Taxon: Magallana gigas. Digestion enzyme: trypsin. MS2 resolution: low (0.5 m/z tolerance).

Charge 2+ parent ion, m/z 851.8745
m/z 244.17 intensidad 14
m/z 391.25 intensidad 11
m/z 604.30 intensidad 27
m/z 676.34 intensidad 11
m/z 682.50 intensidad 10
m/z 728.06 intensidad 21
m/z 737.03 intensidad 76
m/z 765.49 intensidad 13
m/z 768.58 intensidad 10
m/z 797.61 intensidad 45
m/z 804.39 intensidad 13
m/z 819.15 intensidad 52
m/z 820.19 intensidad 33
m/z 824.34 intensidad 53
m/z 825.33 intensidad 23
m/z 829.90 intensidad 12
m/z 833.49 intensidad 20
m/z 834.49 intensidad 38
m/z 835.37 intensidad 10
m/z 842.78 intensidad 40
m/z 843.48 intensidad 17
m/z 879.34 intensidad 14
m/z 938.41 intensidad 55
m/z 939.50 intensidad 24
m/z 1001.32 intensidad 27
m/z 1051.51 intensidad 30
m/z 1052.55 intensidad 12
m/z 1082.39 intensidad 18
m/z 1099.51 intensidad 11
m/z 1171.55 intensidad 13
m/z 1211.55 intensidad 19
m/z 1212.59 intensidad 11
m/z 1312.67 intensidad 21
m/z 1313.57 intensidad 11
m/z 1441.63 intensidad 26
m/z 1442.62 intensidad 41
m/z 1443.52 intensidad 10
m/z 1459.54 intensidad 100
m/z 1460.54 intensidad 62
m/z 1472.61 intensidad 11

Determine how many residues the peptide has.
Length: 14 residues.

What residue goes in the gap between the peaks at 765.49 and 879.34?
Here the gap is 113.85, a match for asparagine (N) with its residue mass of 114.04.

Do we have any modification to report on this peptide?
Yes. Present: carbamidomethylation on C3, carbamidomethylation on C5 and carbamidomethylation on C10.

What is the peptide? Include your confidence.
MVC[+57.0215]TC[+57.0215]LNGYC[+57.0215]TVPK
Estimated confidence: 99%

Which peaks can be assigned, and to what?
ion	m/z
y2	244.17
y5	604.30
y7	824.34
y8	938.41
y9	1051.51
y10	1211.55
y11	1312.67
y12	1472.61
y12^2	737.03
b3	391.25
b6	765.49
b7	879.34
b9	1099.51
b12	1459.54
b9-NH3	1082.39
b12-H2O	1441.63
precursor-H2O^2	842.78
y7 iso1	825.33
y8 iso1	939.50
y9 iso1	1052.55
y10 iso1	1212.59
y11 iso1	1313.57
b12 iso1	1460.54

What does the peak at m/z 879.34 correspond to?
The ion at m/z 879.34 is b7, corresponding to the first 7 residues (MVCTCLN), charge 1+.

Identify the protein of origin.
Guanylate cyclase (A0A8W8KCE0), residues 1009 to 1022; it is shared, with other genes numbering 1.